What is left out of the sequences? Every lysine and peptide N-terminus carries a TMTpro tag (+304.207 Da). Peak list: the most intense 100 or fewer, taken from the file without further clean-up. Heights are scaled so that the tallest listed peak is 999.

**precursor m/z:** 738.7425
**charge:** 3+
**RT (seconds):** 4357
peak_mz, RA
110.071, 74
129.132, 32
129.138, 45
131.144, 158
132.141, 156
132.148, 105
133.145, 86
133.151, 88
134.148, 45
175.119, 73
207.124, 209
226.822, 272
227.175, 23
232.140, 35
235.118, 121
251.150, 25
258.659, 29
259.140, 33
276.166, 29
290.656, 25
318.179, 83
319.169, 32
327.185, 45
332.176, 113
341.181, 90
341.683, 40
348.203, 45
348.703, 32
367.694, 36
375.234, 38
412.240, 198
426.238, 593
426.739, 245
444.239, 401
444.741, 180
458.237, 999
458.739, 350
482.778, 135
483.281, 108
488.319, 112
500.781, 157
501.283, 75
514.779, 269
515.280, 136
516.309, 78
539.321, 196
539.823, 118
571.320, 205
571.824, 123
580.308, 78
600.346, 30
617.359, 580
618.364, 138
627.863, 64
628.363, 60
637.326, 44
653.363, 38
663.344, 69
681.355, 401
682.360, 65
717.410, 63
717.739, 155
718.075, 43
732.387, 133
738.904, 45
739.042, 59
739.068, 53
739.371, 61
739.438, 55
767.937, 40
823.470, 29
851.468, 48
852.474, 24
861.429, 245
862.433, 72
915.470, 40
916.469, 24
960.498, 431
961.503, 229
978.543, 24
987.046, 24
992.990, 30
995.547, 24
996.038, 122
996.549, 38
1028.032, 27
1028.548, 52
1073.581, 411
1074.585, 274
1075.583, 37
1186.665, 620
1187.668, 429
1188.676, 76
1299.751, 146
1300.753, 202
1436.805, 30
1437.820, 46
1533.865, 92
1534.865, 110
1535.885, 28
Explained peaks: 110.07 immonium H, 129.13 tag reporter, 129.14 tag reporter, 131.14 tag reporter, 132.14 tag reporter, 132.15 tag reporter, 133.15 tag reporter, 133.15 tag reporter, 134.15 tag reporter, 175.12 y1, 207.12 int. PH-CO, 227.18 int. IL, 235.12 int. PH, 251.15 int. HI, 259.14 y2-NH3, 276.17 y2, 348.20 int. PHI, 375.23 y3, 458.24 b5^2, 458.74 b5^2 13C, 488.32 y4, 514.78 b6^2, 515.28 b6^2 13C, 516.31 b2-CH4SO, 571.32 b7^2, 571.82 b7^2 13C, 580.31 b2, 617.36 y5, 618.36 y5 13C, 627.86 b8^2, 628.36 b8^2 13C, 653.36 a3, 663.34 b3-H2O, 681.36 b3, 682.36 b3 13C, 717.41 parent-CH4SO^3, 717.74 parent-CH4SO^3 13C, 718.08 parent-CH4SO^3 13C2, 732.39 y6, 851.47 b5-CH4SO, 852.47 b5-CH4SO 13C, 861.43 y7, 862.43 y7 13C, 915.47 b5, 916.47 b5 13C, 960.50 y8, 961.50 y8 13C, 1028.55 b6, 1073.58 y9, 1074.59 y9 13C, 1075.58 y9 13C2, 1186.67 y10, 1187.67 y10 13C, 1188.68 y10 13C2, 1299.75 y11, 1300.75 y11 13C, 1436.81 y12, 1437.82 y12 13C, 1533.87 y13, 1534.87 y13 13C
Likeliest peptide: M(ox)QTPHILIVEDELVTR - 0.99
PTMs: oxidation on M1
Chemical formula: C91[13C]7H165N23[15N]2O30S
Calculated monoisotopic mass: 2213.2050 Da
Share of listed intensity explained: 70%
Bond coverage: 14 of 15
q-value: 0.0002
Observed mass: 2213.206 Da
Residues whose order the peaks leave open: M1-Q2

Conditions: Enzyme used for proteolysis: trypsin. The experiment used Orbitrap Fusion Lumos as its mass spectrometer.